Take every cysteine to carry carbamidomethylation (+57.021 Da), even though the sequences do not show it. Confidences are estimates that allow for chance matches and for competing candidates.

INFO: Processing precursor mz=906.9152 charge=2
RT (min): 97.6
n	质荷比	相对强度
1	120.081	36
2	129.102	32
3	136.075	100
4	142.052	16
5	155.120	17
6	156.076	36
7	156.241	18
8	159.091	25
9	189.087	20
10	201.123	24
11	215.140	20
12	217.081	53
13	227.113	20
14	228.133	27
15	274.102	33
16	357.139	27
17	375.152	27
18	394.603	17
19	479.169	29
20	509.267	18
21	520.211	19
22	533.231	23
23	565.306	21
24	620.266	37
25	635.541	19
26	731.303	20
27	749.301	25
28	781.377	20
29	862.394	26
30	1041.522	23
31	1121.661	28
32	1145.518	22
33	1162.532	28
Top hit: SEGTYLNSVIESHTEF
Reliability: secure, 99%
Modifications: none
Molecular formula: C79H117N19O30
Calculated monoisotopic mass: 1811.8214 Da
Mass error: -3.0 ppm
Backbone bonds with an ion: 8 of 15
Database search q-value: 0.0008
Taxon: Homo sapiens
Termini: one end was not made by the enzyme
Ion assignments:
- 136.075: imm Y
- 217.081: b2
- 620.266: y5
- 120.081: imm F
- 274.102: b3
- 1162.532: y10
- 357.139: b4-H2O
- 228.133: int LN
- 375.152: b4
- 862.394: y7
- 749.301: y6
- 533.231: y4
- 1145.518: y10-NH3
- 189.087: a2
- 731.303: y6-H2O
- 520.211: b5-H2O

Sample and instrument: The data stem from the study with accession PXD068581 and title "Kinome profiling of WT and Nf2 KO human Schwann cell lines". Organism of origin: Homo sapiens. Kinome profiling of an immortalized human Schwann cell line (02.3 2lambda) comparing a control line with three NF2 knockout clones generated by CRISPR-Cas9, to find kinases altered by NF2 loss in schwannoma models. Kinases were enriched by multiplexed inhibitor beads and measured by LC-MS/MS. Conditions of this sample: strain: hTERT ipn02.3 2lambda Schwann cell line; material: cultured Schwann cells; genotype: NF2 knockout; clone: NF2 knockout clone 3; medium: DMEM with 10% fetal bovine serum; extract: multiplexed kinase inhibitor bead (MIB) enrichment. The protease here was trypsin. Acquired on Q Exactive HF with HCD.